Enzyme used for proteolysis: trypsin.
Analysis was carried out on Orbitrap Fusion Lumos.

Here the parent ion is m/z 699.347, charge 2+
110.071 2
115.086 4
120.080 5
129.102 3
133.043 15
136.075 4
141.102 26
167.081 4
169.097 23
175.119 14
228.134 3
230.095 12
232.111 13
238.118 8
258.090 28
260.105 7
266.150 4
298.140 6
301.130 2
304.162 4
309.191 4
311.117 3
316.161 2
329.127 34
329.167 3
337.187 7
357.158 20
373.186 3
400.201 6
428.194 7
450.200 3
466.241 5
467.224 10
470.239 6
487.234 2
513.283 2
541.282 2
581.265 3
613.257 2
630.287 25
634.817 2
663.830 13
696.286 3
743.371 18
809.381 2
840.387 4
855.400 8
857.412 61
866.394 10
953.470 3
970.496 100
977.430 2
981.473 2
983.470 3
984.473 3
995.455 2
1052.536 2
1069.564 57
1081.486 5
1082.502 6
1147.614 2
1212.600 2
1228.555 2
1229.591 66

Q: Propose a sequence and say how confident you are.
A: APC[+57.0215]VLNLYYER
Confidence in the match: 0.99

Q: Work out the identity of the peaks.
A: y(1) (175.12); y(2) (304.16); y(3) (467.22); y(4) (630.29); y(5) (743.37); y(6) (857.41); y(7) (970.50); y(8) (1069.56); y(9) (1229.59); y(10)(2+) (663.83); b(2) (169.10); b(3) (329.13); b(4) (428.19); b(5) (541.28); y(3)-NH3 (450.20); y(4)-NH3 (613.26); y(6)-NH3 (840.39); y(7)-NH3 (953.47); y(8)-NH3 (1052.54); b(3)-H2O (311.12); a(2) (141.10); a(3) (301.13); a(4) (400.20); a(5) (513.28); LN internal (228.13); PC[+57.0215]-CO internal (230.10); C[+57.0215]V-CO internal (232.11); PC[+57.0215] internal (258.09); C[+57.0215]V internal (260.11); PC[+57.0215]V internal (357.16); C[+57.0215]VL internal (373.19); PC[+57.0215]VL internal (470.24); C[+57.0215]VLN internal (487.23); immonium C(cam) (133.04); immonium Y (136.08)

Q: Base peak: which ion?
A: Assignment for m/z 970.496: y(7), i.e. the last 7 residues (LNLYYER), charge 1+.

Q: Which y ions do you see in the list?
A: y1, y2, y3, y4, y5, y6, y7, y8, y9 and y10.

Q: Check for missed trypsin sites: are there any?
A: Count: 0.